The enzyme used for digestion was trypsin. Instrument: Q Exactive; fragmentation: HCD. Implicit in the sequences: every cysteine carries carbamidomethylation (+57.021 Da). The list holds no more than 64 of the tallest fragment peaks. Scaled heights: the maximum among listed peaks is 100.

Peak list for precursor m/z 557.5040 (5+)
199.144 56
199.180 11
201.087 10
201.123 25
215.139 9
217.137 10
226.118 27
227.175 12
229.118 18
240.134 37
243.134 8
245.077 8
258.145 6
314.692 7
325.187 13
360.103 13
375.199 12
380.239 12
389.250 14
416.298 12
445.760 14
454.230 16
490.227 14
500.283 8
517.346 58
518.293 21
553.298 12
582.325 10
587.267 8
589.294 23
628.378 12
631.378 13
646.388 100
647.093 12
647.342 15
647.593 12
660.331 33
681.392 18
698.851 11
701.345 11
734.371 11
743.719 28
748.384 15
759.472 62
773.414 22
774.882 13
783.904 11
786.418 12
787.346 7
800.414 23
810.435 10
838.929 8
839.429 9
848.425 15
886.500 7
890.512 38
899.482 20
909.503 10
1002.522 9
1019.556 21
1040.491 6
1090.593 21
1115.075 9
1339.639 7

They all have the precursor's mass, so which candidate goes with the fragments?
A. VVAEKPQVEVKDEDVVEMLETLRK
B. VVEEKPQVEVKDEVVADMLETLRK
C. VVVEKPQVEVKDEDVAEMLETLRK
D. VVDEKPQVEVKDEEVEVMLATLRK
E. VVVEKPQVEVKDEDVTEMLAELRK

Option C. Ion matches (b and y): 10 for A, 10 for B, 16 for C, 4 for D and 9 for E.

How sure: 0.98
Fragment annotation: b2 199.144 | int(AE) 201.087 | int(VE-CO) 201.123 | int(TL) 215.139 | int(PQ) 226.118 | int(VE) 229.118 | int(EK-H2O) 240.134 | int(LE) 243.134 | int(DE) 245.077 | int(EK) 258.145 | y5-H2O^2 314.692 | int(PQV) 325.187 | int(DED) 360.103 | y6^2 380.239 | y3 416.298 | y7^2 445.760 | int(PQVE) 454.230 | int(ETLR) 500.283 | y4 517.346 | int(PQVEV) 553.298 | y5-H2O 628.378 | y5 646.388 | int(PQVEVK) 681.392 | y19^3 743.719 | y6 759.472 | y13^2 774.882 | y20^3 786.418 | y14^2 838.929 | y14^2+i 839.429 | y7 890.512 | y17^2 1002.522 | y8 1019.556 | y9 1090.593 | y19^2 1115.075
Further peaks fit a co-eluting peptide: KGDEISAVVLAVDAER, 3+, precursor 557.97. Ions: y3 375.199 | y4 490.227 | y5 589.294 | y6 660.331 | b7 701.345 | y7 773.414 | b8 800.414 | b9 899.482